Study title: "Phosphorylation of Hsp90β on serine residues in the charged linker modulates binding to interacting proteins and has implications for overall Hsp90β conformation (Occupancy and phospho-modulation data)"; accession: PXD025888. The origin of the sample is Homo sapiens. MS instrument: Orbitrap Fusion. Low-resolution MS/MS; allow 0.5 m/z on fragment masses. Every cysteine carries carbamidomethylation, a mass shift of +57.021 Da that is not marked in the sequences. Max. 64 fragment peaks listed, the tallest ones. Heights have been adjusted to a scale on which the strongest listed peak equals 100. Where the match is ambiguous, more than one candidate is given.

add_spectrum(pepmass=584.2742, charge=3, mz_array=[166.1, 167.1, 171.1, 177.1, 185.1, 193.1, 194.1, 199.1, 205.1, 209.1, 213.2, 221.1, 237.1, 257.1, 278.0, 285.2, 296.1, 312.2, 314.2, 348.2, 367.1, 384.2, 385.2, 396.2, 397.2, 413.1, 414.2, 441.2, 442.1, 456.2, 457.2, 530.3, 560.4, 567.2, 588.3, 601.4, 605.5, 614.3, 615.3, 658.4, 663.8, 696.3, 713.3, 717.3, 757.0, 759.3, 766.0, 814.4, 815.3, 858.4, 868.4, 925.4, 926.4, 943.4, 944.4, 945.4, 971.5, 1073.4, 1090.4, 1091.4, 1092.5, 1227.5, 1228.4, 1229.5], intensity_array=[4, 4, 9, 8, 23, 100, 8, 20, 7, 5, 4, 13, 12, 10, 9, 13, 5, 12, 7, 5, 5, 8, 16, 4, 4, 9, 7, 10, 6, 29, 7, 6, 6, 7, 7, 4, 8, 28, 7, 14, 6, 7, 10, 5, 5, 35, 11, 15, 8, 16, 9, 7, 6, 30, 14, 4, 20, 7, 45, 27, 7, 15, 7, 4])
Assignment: GYGFVHFETQEAAER[Label:13C(6)15N(4)]
ID confidence: 0.99
Next best: none found
PTMs: a heavy SILAC label on R15 | Chemical formula: C72[13C]6H109N17[15N]4O25 | Calculated mass: 1749.7986 Da | Intensity explained: 58% | Cleavages seen: 12 of 14 | Protein: Polyadenylate-binding protein 1 (PABPC1, P11940) | Residues: 139-153 | Protein's organism: Homo sapiens | Measured neutral mass: 1749.801 Da
Fragment matches: y1 = 185.1 | a2 or y3^2 = 193.1 | b2 = 221.1 | b3 = 278.0 | y2-H2O = 296.1 | y2 = 314.2 | y3-H2O = 367.1 | y3 = 385.2 | y4 = 456.2 | y4 iso1 = 457.2 | y5-H2O = 567.2 | y10^2 = 614.3 | y11^2 = 663.8 | y6-NH3 = 696.3 | y6 = 713.3 | y13-H2O^2 = 757.0 | y13^2 = 766.0 | y7 = 814.4 | y7 iso1 = 815.3 | y8-H2O = 925.4 | y8 = 943.4 | y8 iso1 = 944.4 | y9-NH3 = 1073.4 | y9 = 1090.4 | y9 iso1 = 1091.4 | y10 = 1227.5 | y10 iso1 = 1228.4